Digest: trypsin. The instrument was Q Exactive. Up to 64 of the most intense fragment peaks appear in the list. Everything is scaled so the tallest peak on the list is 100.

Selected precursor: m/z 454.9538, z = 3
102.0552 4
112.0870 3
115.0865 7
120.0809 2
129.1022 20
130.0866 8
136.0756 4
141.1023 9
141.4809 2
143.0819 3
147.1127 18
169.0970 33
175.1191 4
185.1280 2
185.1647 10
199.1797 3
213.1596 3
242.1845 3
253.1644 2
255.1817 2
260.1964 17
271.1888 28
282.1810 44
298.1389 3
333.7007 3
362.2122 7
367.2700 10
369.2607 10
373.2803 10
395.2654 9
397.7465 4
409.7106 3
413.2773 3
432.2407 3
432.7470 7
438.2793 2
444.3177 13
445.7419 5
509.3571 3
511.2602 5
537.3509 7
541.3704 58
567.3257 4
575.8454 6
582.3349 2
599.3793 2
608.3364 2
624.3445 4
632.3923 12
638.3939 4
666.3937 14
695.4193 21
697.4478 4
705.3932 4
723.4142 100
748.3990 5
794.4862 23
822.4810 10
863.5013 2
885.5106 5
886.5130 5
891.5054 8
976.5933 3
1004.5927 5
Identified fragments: 102.0552 imm E, 112.0870 imm R-17, 129.1022 y1-18, 130.0866 y1-17, 141.1023 internal PA-28, 147.1127 y1, 169.0970 internal PA, 185.1280 internal AL, 185.1647 a2, 213.1596 b2, 242.1845 y2-18, 260.1964 y2, 271.1888 y5^2, 282.1810 internal PAL, 298.1389 internal PAE, 333.7007 b6^2, 362.2122 b7^2, 369.2607 b3, 373.2803 y3, 395.2654 internal PALL, 438.2793 internal LRPA, 444.3177 y4, 509.3571 a5, 537.3509 b5, 541.3704 y5, 575.8454 y11^2, 632.3923 y12^2, 638.3939 a6, 666.3937 b6, 695.4193 a7, 723.4142 b7, 794.4862 a8, 822.4810 b8
Ranked matches:
1. VLRPAEGVPALLK	0.99
PTMs: none | Elemental formula: C63H111N17O16 | Precursor error: +0.1 ppm | Explained intensity: 81% | Source protein: Splicing factor 3A subunit 1 (SHCRBa_261_O20_F_270, A0A059Q077) | Position in protein: 253-265